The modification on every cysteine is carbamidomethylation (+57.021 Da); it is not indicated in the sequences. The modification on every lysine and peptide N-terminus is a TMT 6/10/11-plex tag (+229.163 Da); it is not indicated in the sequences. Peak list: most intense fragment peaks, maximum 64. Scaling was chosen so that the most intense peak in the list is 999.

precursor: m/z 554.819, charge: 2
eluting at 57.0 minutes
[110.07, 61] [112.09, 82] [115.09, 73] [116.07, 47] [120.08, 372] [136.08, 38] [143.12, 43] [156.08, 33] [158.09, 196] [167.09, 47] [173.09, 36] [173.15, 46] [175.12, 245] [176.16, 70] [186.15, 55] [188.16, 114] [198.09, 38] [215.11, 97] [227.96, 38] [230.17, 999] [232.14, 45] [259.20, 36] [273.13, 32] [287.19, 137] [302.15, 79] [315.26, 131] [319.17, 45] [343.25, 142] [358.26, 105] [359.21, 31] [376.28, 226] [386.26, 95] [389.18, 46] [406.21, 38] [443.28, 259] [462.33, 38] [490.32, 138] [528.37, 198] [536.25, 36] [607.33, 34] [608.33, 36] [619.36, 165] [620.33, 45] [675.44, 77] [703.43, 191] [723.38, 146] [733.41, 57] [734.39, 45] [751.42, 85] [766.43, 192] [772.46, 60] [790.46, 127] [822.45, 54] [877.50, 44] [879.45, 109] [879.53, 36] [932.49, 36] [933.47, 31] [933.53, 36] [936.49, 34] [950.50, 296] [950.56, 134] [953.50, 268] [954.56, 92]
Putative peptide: GVGIFSSGR
Estimated probability: 0.99
PTMs: only the fixed ones; Chemical formula: C46[13C]4H82N13[15N]O14; Calculated monoisotopic mass: 1107.6239 Da; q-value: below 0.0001; Protein match: Protein 4.1 homolog (cora, Q9V8R9); Species: Drosophila melanogaster; Residues whose order the peaks leave open: I4-F5
Ions assigned:
175.12: y1
232.14: y2
319.17: y3
406.21: y4
723.38: y7
822.45: y8
287.19: b1
386.26: b2
443.28: b3
703.43: b5
790.46: b6
877.50: b7
158.09: y1-NH3
215.11: y2-NH3
302.15: y3-NH3
389.18: y4-NH3
536.25: y5-NH3
772.46: b6-H2O
259.20: a1
358.26: a2
675.44: a5
112.09: immonium R-NH3
120.08: immonium F
230.17: whole tag

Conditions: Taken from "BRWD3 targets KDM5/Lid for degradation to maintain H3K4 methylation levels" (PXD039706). The sample analysed here came from Drosophila melanogaster. The proteins underwent trypsin digestion. Run on Orbitrap Fusion, fragmented with HCD.